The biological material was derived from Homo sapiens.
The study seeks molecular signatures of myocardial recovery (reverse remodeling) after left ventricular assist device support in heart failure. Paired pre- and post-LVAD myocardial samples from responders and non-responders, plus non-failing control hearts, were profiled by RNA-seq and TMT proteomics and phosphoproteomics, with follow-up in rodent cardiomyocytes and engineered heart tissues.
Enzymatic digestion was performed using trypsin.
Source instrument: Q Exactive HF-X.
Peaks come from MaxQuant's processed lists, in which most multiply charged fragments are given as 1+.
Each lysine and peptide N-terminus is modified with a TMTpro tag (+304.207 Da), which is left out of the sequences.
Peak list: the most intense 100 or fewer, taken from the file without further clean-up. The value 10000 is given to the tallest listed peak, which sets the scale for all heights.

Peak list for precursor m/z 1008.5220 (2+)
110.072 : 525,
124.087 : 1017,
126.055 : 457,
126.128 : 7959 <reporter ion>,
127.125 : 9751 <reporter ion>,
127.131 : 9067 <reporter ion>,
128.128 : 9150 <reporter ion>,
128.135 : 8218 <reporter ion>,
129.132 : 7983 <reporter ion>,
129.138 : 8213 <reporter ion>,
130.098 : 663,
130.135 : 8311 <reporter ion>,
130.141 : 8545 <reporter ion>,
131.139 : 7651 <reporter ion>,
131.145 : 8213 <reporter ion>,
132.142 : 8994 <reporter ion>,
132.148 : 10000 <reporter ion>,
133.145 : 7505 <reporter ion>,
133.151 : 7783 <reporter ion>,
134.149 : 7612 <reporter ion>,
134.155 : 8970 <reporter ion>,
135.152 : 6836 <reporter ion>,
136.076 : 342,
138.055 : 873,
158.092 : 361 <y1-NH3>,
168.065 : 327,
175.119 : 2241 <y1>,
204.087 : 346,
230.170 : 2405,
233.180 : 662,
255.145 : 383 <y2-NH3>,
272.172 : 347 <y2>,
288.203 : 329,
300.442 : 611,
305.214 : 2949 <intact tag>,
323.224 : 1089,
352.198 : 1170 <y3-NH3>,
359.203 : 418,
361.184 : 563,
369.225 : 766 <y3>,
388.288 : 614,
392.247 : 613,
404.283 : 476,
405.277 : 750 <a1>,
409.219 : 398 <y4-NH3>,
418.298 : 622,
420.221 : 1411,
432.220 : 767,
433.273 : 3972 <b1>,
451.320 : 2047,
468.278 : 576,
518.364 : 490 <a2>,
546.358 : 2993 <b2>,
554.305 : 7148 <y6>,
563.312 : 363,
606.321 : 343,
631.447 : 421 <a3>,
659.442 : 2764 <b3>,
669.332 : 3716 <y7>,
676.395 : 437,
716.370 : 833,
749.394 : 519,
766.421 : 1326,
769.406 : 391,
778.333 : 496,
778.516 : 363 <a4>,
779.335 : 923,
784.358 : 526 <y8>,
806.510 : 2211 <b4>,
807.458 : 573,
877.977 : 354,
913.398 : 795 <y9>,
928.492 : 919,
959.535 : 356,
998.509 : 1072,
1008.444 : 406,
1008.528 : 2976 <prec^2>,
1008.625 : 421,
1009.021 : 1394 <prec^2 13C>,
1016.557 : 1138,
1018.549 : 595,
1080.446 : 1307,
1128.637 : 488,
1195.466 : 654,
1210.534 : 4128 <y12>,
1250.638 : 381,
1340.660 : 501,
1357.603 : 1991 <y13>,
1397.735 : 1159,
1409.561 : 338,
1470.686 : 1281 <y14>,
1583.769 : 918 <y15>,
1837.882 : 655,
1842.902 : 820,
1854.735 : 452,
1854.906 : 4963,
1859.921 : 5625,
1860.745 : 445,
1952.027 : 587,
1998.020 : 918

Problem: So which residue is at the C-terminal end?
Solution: Arginine (R)

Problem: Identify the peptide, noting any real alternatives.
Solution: QLLFPAEEDN(deam)GAGPPR
Confidence: very high

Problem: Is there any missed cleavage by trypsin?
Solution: Missed sites: 0.

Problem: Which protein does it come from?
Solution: Rho guanine nucleotide exchange factor 1 (ARHGEF1, Q92888), residues 836 to 851.

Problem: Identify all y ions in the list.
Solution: y1, y2, y3, y6, y7, y8, y9, y12, y13, y14 and y15.